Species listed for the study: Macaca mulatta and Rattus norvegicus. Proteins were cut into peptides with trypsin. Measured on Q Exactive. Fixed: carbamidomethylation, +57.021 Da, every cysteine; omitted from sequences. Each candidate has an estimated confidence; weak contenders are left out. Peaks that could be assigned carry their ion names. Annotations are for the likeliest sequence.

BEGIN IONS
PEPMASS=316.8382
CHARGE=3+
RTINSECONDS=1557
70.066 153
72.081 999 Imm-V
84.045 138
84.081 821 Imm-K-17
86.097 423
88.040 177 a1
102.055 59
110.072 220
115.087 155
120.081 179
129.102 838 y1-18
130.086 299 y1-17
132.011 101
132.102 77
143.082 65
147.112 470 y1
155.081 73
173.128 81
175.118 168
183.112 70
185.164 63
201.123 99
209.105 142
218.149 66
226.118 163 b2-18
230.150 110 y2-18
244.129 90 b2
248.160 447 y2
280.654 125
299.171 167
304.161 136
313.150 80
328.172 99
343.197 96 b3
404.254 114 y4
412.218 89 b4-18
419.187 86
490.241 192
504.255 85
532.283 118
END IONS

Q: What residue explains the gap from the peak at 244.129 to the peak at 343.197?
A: Gap: 99.068 | Match: valine (V) | Residue mass: 99.068

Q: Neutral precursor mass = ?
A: That works out to 947.493 Da: (m/z − 1.00728) × 3.

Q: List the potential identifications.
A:
#1 DKVSDGVTK (high)

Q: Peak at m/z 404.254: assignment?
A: m/z 404.254: y4, the last 4 residues (GVTK), charge 1+.

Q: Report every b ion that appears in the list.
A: b2 and b3.

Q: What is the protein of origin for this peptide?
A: Microtubule-associated protein (MAP2, F6Y384, Macaca mulatta), residues 1525 to 1533 (other genes whose proteins hold it: 1).